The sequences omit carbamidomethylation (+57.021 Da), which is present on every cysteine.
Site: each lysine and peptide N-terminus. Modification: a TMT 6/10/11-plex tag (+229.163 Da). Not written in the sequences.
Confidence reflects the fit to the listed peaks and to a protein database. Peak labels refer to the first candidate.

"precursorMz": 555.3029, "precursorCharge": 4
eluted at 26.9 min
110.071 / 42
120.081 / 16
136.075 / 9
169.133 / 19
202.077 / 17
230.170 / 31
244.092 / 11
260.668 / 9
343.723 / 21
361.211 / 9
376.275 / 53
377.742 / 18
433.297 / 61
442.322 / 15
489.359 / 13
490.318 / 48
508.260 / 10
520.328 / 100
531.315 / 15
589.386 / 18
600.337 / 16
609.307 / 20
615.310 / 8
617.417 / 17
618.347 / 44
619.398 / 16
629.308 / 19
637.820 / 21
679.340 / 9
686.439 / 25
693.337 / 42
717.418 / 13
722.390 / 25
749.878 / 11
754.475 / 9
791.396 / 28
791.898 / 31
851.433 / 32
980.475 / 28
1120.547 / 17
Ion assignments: immonium H = 110.071, cleaved tag = 230.170, y3 2+ = 260.668, b1 = 361.211, y1 = 376.275, y2 = 433.297, y3 = 520.328, b3 = 531.315, b4-H2O = 600.337, b4 = 618.347, y4 = 619.398, b10 2+ = 629.308, b11 2+ = 693.337, b5 = 717.418, b12 2+ = 749.878, b13-H2O 2+ = 791.396, b13-H2O 2+ isotope = 791.898, b9 = 1120.547
Suggested sequence: MIGSVSNSDHQLTVSGK [0.99]
Precursor mass error: -0.2 ppm
Bonds covered: 12 of 16
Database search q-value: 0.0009
Cleavage: one end was not made by the enzyme
Residues whose order the peaks leave open: I2-G3, S6-D9

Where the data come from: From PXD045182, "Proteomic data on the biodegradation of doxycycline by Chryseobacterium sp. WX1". Taxonomy: Chryseobacterium sp. P567. Conditions of this sample: strain: WX1; material: cells; time: 24 h; medium: doxycycline degradation medium. Proteins were digested with trypsin. Run on Orbitrap Exploris 480, fragmented with HCD.